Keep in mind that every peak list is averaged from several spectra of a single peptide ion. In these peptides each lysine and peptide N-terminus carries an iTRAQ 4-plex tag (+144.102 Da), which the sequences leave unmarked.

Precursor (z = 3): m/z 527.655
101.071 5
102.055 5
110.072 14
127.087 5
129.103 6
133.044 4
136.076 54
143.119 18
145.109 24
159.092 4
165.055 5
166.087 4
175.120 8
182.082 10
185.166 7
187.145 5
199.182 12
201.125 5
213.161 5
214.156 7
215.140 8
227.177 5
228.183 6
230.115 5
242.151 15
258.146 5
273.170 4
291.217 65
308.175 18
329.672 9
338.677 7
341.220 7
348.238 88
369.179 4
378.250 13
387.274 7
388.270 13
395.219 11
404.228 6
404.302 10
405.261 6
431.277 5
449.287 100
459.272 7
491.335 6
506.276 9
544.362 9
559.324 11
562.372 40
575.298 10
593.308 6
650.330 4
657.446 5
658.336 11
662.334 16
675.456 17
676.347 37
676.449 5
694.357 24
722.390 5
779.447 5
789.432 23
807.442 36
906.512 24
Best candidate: YPTSTLVLLTGK
Probability correct: 99%
Modified residues: only the fixed ones; Chemical formula: C68[13C]6H125N15[15N]2O20; Calculated monoisotopic mass: 1579.9429 Da; Order not shown by the fragments: P2-T3
What each peak is:
101.071 5 n/a
102.055 5 n/a
110.072 14 n/a
127.087 5 n/a
129.103 6 n/a
133.044 4 n/a
136.076 54 imm Y
143.119 18 n/a
145.109 24 tag ion
159.092 4 n/a
165.055 5 n/a
166.087 4 n/a
175.120 8 n/a
182.082 10 n/a
185.166 7 internal LV-CO
187.145 5 internal TL-CO
199.182 12 internal LL-CO
201.125 5 n/a
213.161 5 internal LV
214.156 7 n/a
215.140 8 internal TL
227.177 5 internal LL
228.183 6 n/a
230.115 5 n/a
242.151 15 n/a
258.146 5 n/a
273.170 4 n/a
291.217 65 y1
308.175 18 b1
329.672 9 n/a
338.677 7 n/a
341.220 7 n/a
348.238 88 y2
369.179 4 n/a
378.250 13 n/a
387.274 7 n/a
388.270 13 n/a
395.219 11 n/a
404.228 6 n/a
404.302 10 n/a
405.261 6 n/a
431.277 5 y3-H2O
449.287 100 y3
459.272 7 n/a
491.335 6 n/a
506.276 9 b3
544.362 9 y4-H2O
559.324 11 n/a
562.372 40 y4
575.298 10 b4-H2O
593.308 6 b4
650.330 4 n/a
657.446 5 y5-H2O
658.336 11 n/a
662.334 16 n/a
675.456 17 y5
676.347 37 b5-H2O
676.449 5 y5 isotope
694.357 24 b5
722.390 5 n/a
779.447 5 a6
789.432 23 b6-H2O
807.442 36 b6
906.512 24 b7

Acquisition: Origin (species): Plasmodium falciparum. Fragmentation method: HCD.